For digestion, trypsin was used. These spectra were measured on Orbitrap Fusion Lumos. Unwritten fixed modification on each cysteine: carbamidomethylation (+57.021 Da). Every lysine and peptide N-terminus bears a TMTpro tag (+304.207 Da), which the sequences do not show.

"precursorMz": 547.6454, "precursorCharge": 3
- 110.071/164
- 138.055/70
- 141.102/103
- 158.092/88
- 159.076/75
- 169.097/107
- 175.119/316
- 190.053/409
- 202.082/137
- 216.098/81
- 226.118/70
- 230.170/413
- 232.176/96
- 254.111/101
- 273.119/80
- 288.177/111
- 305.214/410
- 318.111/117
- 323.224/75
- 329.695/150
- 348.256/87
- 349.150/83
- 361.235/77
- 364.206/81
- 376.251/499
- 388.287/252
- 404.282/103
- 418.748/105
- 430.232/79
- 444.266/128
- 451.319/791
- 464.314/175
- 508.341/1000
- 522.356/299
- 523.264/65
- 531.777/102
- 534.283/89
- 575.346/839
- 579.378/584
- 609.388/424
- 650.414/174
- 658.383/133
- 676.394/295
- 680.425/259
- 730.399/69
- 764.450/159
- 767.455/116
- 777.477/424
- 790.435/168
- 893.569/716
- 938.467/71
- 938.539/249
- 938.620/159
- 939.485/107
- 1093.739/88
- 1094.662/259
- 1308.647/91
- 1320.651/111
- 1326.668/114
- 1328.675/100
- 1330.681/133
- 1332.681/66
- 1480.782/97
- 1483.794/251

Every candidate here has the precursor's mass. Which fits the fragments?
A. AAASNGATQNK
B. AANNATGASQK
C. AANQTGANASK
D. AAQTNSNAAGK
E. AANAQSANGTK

The peptide is AAQTNSNAAGK (D).

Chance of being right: 0.99
Fragment assignments:
273.119	int. SNA
305.214	cleaved tag
348.256	a1
376.251	b1
451.319	y1
508.341	y2
575.346	b3
579.378	y3
650.414	y4
658.383	b4-H2O
676.394	b4
764.450	y5
790.435	b5